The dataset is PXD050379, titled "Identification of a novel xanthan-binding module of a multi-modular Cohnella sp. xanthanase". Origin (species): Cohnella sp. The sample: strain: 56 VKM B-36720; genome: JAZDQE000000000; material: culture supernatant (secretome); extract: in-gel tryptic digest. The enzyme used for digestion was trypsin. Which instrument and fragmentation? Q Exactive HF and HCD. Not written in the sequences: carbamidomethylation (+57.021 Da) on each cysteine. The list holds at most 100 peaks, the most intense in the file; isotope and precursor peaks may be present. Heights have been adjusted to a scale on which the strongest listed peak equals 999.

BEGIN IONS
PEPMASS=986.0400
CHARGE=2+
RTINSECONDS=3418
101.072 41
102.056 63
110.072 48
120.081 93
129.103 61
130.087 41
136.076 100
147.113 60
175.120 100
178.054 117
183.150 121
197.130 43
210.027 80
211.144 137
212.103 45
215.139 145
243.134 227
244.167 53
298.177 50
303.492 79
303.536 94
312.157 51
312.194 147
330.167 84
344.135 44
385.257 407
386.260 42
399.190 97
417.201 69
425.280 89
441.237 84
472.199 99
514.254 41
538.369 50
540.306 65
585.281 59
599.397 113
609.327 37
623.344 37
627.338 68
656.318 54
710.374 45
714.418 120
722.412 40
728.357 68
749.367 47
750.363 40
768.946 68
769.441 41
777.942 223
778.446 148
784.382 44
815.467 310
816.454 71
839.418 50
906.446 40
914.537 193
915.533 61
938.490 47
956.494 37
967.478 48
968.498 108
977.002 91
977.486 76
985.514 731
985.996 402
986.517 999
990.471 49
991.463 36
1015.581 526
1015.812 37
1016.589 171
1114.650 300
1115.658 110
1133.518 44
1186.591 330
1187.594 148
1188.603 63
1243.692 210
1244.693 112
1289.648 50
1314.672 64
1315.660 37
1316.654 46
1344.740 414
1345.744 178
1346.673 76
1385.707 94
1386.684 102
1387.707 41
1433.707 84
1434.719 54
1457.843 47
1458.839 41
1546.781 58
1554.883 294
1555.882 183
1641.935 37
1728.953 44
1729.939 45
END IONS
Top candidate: no reliable match
Neutral mass: 1970.065 Da